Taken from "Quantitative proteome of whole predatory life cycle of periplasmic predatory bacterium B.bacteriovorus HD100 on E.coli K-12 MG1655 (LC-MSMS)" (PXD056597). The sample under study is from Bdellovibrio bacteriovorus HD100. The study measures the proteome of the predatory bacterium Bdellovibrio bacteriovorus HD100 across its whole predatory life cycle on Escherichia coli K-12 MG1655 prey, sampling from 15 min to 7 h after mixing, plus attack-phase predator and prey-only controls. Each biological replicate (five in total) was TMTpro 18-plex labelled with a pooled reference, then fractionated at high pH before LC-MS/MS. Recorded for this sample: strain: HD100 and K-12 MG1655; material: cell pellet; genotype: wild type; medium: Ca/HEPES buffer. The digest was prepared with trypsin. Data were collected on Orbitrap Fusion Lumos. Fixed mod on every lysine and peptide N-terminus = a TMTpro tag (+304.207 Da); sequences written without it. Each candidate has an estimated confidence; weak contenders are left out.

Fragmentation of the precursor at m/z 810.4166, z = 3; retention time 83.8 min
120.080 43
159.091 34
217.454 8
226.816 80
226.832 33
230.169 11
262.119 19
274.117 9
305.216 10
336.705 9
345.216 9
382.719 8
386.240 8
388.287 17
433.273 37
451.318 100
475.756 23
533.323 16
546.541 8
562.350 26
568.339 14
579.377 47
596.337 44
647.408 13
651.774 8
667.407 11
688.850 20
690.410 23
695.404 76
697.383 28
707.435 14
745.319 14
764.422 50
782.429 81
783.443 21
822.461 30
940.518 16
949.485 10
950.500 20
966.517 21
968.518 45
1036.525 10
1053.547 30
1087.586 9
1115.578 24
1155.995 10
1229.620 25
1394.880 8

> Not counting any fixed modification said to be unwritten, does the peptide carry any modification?
None to report.

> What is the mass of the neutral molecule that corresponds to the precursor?
2428.228 Da [(m/z − 1.00728) × 3].

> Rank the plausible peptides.
QYVSWFNFSGSDQQK
Chance of being right: 99%

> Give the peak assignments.
y(1) 451.32, y(2) 579.38, y(3) 707.44, y(4) 822.46, y(6) 966.52, y(7) 1053.55, b(1) 433.27, b(2) 596.34, b(3) 695.40, b(4) 782.43, b(5) 968.52, b(6) 1115.58, b(7) 1229.62, y(2)-NH3 562.35, y(3)-NH3 690.41, y(6)-NH3 949.49, y(7)-NH3 1036.53, b(4)-H2O 764.42, b(5)-H2O 950.50, a(2) 568.34, a(3) 667.41, a(5) 940.52, a(6) 1087.59, internal FN 262.12, internal SW 274.12, F immonium 120.08, W immonium 159.09, intact tag 305.22

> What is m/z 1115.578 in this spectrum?
That peak, m/z 1115.578, is b(6): the first 6 residues (QYVSWF), charge 1+.

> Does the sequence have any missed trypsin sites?
None present.